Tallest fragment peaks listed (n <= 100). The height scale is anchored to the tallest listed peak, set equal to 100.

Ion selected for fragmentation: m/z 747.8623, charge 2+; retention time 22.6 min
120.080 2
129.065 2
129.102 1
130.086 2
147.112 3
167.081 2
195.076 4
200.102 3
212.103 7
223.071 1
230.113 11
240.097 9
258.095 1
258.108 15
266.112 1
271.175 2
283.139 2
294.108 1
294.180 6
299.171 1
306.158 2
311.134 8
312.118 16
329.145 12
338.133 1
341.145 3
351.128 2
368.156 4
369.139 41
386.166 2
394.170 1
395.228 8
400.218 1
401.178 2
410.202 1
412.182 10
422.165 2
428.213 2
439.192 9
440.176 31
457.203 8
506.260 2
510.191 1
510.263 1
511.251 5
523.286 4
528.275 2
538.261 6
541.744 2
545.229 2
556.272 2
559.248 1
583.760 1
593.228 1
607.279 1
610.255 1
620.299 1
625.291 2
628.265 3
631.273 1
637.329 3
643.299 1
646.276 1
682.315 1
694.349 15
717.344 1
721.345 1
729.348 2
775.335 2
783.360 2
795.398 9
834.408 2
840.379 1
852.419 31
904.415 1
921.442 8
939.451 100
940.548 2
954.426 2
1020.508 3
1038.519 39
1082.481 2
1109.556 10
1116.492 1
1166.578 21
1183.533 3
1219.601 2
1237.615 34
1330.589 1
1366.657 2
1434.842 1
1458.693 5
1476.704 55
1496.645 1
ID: QEAGAVSGTGNQTFK (very strong, 99%)
Modifications: none | Formula: C62H99N19O24 | Monoisotopic mass: 1493.7110 Da | Backbone bonds with an ion: 14 of 14 | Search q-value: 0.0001 | Precursor neutral mass: 1493.710 Da
Identified fragments: [(147.11, "y1+"), (294.18, "y2+"), (395.23, "y3+"), (523.29, "y4+"), (637.33, "y5+"), (694.35, "y6+"), (795.40, "y7+"), (852.42, "y8+"), (939.45, "y9+"), (1038.52, "y10+"), (1109.56, "y11+"), (1166.58, "y12+"), (1237.62, "y13+"), (1366.66, "y14+"), (258.11, "b2+"), (329.15, "b3+"), (386.17, "b4+"), (457.20, "b5+"), (556.27, "b6+"), (643.30, "b7+"), (129.10, "y1-H2O+"), (130.09, "y1-NH3+"), (506.26, "y4-NH3+"), (620.30, "y5-NH3+"), (834.41, "y8-H2O+"), (921.44, "y9-H2O+"), (1020.51, "y10-H2O+"), (511.25, "y10-NH3++"), (1219.60, "y13-H2O+"), (240.10, "b2-H2O+"), (311.13, "b3-H2O+"), (312.12, "b3-NH3+"), (368.16, "b4-H2O+"), (369.14, "b4-NH3+"), (439.19, "b5-H2O+"), (440.18, "b5-NH3+"), (538.26, "b6-H2O+"), (625.29, "b7-H2O+"), (682.32, "b8-H2O+"), (783.36, "b9-H2O+"), (840.38, "b10-H2O+"), (954.43, "b11-H2O+"), (1082.48, "b12-H2O+"), (1183.53, "b13-H2O+"), (1330.59, "b14-H2O+"), (230.11, "a2+"), (528.28, "a6+"), (129.07, "AG internal"), (200.10, "AGA internal"), (299.17, "AGAV internal"), (401.18, "TGNQ internal"), (120.08, "imm F")]

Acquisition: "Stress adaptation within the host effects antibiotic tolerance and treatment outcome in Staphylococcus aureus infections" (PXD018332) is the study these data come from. The sample was taken from Staphylococcus aureus. The sample: extract: insoluble protein fraction, trypsin digest. Protein cleavage by trypsin. Note that the instrument was Q Exactive.